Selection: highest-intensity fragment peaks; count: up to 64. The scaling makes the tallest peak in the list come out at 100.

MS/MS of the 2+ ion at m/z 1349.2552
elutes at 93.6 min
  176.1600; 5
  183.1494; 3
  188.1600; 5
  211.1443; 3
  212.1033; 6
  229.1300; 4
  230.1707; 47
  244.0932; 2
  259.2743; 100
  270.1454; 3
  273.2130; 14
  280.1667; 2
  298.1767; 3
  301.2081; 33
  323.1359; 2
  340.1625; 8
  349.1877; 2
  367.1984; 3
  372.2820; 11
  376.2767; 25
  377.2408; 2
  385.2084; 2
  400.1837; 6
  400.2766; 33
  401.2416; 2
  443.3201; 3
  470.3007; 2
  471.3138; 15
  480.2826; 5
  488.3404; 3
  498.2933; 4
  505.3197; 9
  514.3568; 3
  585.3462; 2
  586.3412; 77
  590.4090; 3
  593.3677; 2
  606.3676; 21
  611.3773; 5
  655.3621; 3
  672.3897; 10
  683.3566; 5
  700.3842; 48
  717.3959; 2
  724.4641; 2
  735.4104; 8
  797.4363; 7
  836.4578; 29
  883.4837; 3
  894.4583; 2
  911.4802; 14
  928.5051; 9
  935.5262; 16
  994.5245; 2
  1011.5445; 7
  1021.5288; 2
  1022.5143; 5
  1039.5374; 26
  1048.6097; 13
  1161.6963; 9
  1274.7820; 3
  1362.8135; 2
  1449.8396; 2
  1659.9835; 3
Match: [TMT6plex]-AVADNPNQPLSSLLLVTETEK[TMT6plex], firm, 99%
Modified residues: a TMT 6/10/11-plex tag on the N-terminus and a TMT 6/10/11-plex tag on K21 | Theoretical neutral mass: 2696.5002 Da | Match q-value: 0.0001 | Observed mass: 2696.496 Da | Order not fixed by the main ion series: P9-S12
Matched peaks:
  176.1600; 5 ?
  183.1494; 3 int. PL-CO
  188.1600; 5 ?
  211.1443; 3 int. PL
  212.1033; 6 int. NP
  229.1300; 4 ?
  230.1707; 47 intact tag
  244.0932; 2 ?
  259.2743; 100 ?
  270.1454; 3 ?
  273.2130; 14 a(1)
  280.1667; 2 int. PLS-H2O
  298.1767; 3 int. PLS
  301.2081; 33 b(1)
  323.1359; 2 ?
  340.1625; 8 int. PNQ
  349.1877; 2 ?
  367.1984; 3 ?
  372.2820; 11 a(2)
  376.2767; 25 y(1)
  377.2408; 2 ?
  385.2084; 2 int. PLSS
  400.1837; 6 int. VADN
  400.2766; 33 b(2)
  401.2416; 2 int. LSSL
  443.3201; 3 a(3)
  470.3007; 2 ?
  471.3138; 15 b(3)
  480.2826; 5 ?
  488.3404; 3 ?
  498.2933; 4 int. PLSSL
  505.3197; 9 y(2)
  514.3568; 3 ?
  585.3462; 2 ?
  586.3412; 77 b(4)
  590.4090; 3 ?
  593.3677; 2 ?
  606.3676; 21 y(3)
  611.3773; 5 int. PLSSLL
  655.3621; 3 ?
  672.3897; 10 a(5)
  683.3566; 5 b(5)-NH3
  700.3842; 48 b(5)
  717.3959; 2 y(4)-H2O
  724.4641; 2 ?
  735.4104; 8 y(4)
  797.4363; 7 b(6)
  836.4578; 29 y(5)
  883.4837; 3 a(7)
  894.4583; 2 b(7)-NH3
  911.4802; 14 b(7)
  928.5051; 9 ?
  935.5262; 16 y(6)
  994.5245; 2 ?
  1011.5445; 7 a(8)
  1021.5288; 2 b(8)-H2O
  1022.5143; 5 b(8)-NH3
  1039.5374; 26 b(8)
  1048.6097; 13 y(7)
  1161.6963; 9 y(8)
  1274.7820; 3 y(9)
  1362.8135; 2 ?
  1449.8396; 2 ?
  1659.9835; 3 ?

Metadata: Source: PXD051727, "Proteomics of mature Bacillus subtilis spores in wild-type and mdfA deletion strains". The analysed material came from Bacillus subtilis PY79. Sample conditions: strain: PY79; material: mature spores; extract: high pH reversed-phase peptide fraction; fraction: 4. Peptides were produced with trypsin as the protease. The spectra were recorded on Orbitrap Fusion.